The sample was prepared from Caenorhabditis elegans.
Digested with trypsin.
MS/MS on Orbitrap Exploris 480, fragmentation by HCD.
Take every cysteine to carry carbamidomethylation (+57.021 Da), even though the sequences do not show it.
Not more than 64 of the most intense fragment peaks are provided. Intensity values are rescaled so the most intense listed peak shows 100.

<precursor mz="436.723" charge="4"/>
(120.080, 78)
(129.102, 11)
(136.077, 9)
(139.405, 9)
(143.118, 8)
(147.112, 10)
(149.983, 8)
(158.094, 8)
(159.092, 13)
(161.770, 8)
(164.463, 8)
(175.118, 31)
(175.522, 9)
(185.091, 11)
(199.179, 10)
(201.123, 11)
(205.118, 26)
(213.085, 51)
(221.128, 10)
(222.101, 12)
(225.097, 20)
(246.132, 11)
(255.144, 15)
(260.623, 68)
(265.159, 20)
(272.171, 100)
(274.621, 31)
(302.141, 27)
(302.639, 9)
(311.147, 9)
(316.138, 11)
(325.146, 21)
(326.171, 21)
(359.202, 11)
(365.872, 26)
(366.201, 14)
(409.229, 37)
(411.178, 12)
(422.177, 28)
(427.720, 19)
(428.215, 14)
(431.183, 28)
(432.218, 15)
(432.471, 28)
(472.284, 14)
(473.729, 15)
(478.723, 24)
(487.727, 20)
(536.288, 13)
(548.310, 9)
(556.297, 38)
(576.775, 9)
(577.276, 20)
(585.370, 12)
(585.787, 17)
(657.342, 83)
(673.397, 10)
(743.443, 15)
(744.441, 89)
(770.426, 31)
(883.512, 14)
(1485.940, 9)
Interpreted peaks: {"175.12": "y1", "272.17": "y2", "409.23": "y3", "205.12": "y3(2+)", "556.30": "y4", "657.34": "y5", "770.43": "y6", "883.51": "y7", "365.87": "y9(3+)", "225.10": "b2", "411.18": "b3", "274.62": "b4(2+)", "325.15": "b5(2+)", "431.18": "b7(2+)", "487.73": "b8(2+)", "158.09": "y1-NH3", "255.14": "y2-NH3", "316.14": "b5-H2O(2+)", "422.18": "b7-H2O(2+)", "478.72": "b8-H2O(2+)", "585.79": "b10-H2O(2+)", "432.22": "precursor-H2O(4+)", "432.47": "precursor-NH3(4+)", "185.09": "internal PD-CO", "213.09": "internal PD", "326.17": "internal PDL", "120.08": "immonium F", "159.09": "immonium W"}
What it could be:
* HSWHTPDLITFHPR	high
PTMs: none
Chemical formula: C81H114N24O20
Calculated mass: 1742.8641 Da
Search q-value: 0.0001
Protein's organism: Caenorhabditis elegans
Neutral mass: 1742.863 Da
Stretches of unproven order: H1-S2, P6-D7